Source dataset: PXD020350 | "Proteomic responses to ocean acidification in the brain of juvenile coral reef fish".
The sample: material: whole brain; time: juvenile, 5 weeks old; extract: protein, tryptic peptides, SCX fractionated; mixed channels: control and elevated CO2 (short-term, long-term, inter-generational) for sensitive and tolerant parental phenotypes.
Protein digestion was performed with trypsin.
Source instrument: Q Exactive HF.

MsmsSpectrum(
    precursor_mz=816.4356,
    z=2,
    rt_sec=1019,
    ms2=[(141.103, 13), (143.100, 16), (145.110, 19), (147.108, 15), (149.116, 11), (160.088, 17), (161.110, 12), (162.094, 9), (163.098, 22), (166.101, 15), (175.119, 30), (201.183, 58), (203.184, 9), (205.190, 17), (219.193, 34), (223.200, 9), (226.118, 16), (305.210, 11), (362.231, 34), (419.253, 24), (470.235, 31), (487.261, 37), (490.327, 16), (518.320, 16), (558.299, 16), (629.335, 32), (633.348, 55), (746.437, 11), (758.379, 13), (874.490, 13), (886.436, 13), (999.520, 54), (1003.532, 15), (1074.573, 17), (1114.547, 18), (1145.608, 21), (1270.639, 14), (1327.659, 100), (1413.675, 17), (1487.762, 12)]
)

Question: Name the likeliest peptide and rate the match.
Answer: [+304.2054]-GGVDLQEAAPQSR
Confidence in the match: secure, 99%
Competing matches: none close

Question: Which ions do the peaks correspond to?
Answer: 175.119: y1 | 226.118: int(PQ) | 305.210: tag ion | 362.231: b1 | 419.253: b2 | 470.235: y4-17 | 487.261: y4 | 490.327: a3 | 518.320: b3 | 558.299: y5 | 629.335: y6 | 633.348: b4 | 746.437: b5 | 758.379: y7 | 874.490: b6 | 886.436: y8 | 999.520: y9 | 1003.532: b7 | 1074.573: b8 | 1114.547: y10 | 1145.608: b9 | 1270.639: y12

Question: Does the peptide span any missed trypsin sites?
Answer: None were missed.

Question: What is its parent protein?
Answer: small monomeric GTPase (A0A3Q1GIB1), residues 199 to 211.